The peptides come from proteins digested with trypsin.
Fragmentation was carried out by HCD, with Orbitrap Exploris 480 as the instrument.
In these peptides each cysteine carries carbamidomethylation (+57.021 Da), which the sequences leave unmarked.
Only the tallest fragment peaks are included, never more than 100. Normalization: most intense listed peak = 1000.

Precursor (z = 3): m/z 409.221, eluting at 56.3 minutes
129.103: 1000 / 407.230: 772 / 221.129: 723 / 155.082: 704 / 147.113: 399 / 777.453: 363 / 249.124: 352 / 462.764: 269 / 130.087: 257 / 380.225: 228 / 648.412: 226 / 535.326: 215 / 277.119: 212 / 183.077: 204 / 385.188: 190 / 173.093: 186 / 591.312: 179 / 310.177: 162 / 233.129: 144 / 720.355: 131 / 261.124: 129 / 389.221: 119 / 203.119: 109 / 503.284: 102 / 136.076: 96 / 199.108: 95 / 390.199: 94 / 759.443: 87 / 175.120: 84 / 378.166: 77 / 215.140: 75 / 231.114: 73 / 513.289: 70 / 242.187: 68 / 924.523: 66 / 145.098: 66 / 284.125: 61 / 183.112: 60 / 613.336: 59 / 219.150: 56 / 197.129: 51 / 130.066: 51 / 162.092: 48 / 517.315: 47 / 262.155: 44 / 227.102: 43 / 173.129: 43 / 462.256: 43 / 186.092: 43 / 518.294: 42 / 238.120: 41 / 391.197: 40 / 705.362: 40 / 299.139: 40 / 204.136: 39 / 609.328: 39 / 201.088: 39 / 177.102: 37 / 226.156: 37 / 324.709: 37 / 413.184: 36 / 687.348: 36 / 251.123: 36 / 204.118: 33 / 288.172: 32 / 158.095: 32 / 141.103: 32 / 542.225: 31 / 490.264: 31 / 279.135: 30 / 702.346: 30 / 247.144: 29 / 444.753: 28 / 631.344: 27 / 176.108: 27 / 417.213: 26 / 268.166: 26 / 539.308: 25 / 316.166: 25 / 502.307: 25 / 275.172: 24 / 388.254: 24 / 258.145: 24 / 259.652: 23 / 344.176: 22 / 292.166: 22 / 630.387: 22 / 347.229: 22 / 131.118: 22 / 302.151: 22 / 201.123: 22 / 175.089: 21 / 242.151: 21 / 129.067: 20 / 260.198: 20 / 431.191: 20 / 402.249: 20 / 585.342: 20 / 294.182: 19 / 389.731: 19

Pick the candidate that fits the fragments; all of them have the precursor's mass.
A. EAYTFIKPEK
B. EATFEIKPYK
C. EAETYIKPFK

Answer: B (EATFEIKPYK). A count of matched b and y ions gives 3 for A, 13 for B and 4 for C.

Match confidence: 0.99
Explained peaks: 129.103 is y1-H2O, 130.087 is y1-NH3, 136.076 is Y immonium, 147.113 is y1, 173.093 is a2, 183.077 is b2-H2O, 201.088 is b2, 204.118 is y3(2+), 259.652 is y4-NH3(2+), 268.166 is y4(2+), 284.125 is b3-H2O, 292.166 is y2-H2O, 310.177 is y2, 324.709 is y5(2+), 378.166 is int(TFE), 380.225 is y6-H2O(2+), 389.221 is y3-H2O, 390.199 is y3-NH3, 407.230 is y3, 431.191 is b4-H2O, 462.764 is y7(2+), 502.307 is int(IKPY), 513.289 is y8(2+), 517.315 is y4-H2O, 518.294 is y4-NH3, 535.326 is y4, 648.412 is y5, 759.443 is y6-H2O, 777.453 is y6, 924.523 is y7